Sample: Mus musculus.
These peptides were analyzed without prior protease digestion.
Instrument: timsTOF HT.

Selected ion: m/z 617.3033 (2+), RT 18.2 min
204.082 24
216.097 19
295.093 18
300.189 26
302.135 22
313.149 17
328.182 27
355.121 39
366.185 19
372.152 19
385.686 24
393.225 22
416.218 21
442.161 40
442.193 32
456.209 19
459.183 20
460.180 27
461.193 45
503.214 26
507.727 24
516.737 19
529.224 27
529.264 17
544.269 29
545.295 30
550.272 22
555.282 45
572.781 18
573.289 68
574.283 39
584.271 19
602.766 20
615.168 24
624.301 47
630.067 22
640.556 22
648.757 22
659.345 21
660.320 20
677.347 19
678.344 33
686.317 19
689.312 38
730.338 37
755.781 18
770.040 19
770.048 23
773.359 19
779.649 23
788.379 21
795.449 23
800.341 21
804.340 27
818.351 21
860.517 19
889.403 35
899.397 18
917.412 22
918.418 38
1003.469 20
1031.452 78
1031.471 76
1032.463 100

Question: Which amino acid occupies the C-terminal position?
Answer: That is alanine (A).

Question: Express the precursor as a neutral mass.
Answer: By the relation M = (m/z − 1.00728) × 2, M is 1232.592 Da.

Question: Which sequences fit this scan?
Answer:
1. IDVSGTSQENIA 0.99

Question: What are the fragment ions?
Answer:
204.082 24 unassigned
216.097 19 unassigned
295.093 18 unassigned
300.189 26 a3
302.135 22 int. DVS
313.149 17 unassigned
328.182 27 b3
355.121 39 unassigned
366.185 19 unassigned
372.152 19 int. QEN
385.686 24 unassigned
393.225 22 unassigned
416.218 21 unassigned
442.161 40 unassigned
442.193 32 unassigned
456.209 19 unassigned
459.183 20 int. SQEN
460.180 27 unassigned
461.193 45 unassigned
503.214 26 unassigned
507.727 24 unassigned
516.737 19 unassigned
529.224 27 unassigned
529.264 17 unassigned
544.269 29 unassigned
545.295 30 a6
550.272 22 unassigned
555.282 45 b6-H2O
572.781 18 unassigned
573.289 68 b6
574.283 39 y5
584.271 19 unassigned
602.766 20 unassigned
615.168 24 unassigned
624.301 47 unassigned
630.067 22 unassigned
640.556 22 unassigned
648.757 22 unassigned
659.345 21 unassigned
660.320 20 b7
677.347 19 unassigned
678.344 33 unassigned
686.317 19 unassigned
689.312 38 unassigned
730.338 37 unassigned
755.781 18 unassigned
770.040 19 unassigned
770.048 23 unassigned
773.359 19 unassigned
779.649 23 unassigned
788.379 21 b8
795.449 23 unassigned
800.341 21 unassigned
804.340 27 unassigned
818.351 21 unassigned
860.517 19 unassigned
889.403 35 unassigned
899.397 18 unassigned
917.412 22 b9
918.418 38 unassigned
1003.469 20 a10
1031.452 78 unassigned
1031.471 76 b10
1032.463 100 unassigned

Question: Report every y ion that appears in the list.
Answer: y5.